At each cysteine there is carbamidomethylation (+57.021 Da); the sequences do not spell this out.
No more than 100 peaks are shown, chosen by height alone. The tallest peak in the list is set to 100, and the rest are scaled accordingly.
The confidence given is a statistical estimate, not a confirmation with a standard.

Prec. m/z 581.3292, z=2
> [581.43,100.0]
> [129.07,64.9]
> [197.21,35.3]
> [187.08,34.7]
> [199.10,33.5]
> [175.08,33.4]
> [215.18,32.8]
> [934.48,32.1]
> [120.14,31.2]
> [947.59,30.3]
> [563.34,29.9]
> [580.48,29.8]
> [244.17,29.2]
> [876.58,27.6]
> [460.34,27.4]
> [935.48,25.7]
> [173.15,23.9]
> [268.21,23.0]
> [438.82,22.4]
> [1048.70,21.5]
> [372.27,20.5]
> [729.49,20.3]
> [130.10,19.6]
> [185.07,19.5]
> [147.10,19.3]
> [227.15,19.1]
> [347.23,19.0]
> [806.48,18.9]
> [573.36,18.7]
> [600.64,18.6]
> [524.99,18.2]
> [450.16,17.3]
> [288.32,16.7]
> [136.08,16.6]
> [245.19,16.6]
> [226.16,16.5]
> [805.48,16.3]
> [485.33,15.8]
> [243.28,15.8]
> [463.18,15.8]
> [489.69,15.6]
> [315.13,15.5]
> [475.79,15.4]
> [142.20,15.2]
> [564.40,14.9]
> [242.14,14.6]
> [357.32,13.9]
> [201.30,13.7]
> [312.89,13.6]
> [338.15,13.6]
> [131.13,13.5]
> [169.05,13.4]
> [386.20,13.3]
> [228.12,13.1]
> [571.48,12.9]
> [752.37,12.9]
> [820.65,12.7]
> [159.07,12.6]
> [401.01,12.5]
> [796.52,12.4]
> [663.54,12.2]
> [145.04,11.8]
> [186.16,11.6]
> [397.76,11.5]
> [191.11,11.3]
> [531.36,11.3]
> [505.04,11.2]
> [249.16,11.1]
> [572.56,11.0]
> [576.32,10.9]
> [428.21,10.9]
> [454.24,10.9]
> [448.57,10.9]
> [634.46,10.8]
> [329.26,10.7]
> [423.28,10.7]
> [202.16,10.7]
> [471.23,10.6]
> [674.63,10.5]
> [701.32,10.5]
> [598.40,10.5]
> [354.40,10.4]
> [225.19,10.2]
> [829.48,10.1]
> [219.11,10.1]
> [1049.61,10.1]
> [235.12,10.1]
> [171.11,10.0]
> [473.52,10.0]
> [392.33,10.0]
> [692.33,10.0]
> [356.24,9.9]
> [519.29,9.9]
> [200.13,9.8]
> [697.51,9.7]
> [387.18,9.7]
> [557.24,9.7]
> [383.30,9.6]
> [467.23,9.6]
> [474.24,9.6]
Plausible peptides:
- ITAFEDIKPK 99%
Modifications: none
Cleavages seen: 8 of 9
Protein: Uncharacterized HIT-like protein BU357 (BU357, P57438)
Residues: 26-35
Order not shown by the fragments: E5-D6
Peak annotations: 147.10 is y1, 244.17 is y2, 372.27 is y3, 485.33 is y4, 729.49 is y6, 876.58 is y7, 438.82 is y7 2+, 947.59 is y8, 1048.70 is y9, 524.99 is y9 2+, 215.18 is b2, 129.07 is y1-H2O, 226.16 is y2-H2O, 227.15 is y2-NH3, 197.21 is b2-H2O, 268.21 is b3-H2O, 187.08 is a2, 120.14 is F immonium, 1049.61 is y9 13C

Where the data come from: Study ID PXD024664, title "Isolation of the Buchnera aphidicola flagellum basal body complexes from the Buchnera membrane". Biological source: Buchnera aphidicola str. APS (Acyrthosiphon pisum). Cleavage enzyme: trypsin. Instrument for these spectra: Orbitrap Fusion. Low-resolution MS/MS; allow 0.5 m/z on fragment masses.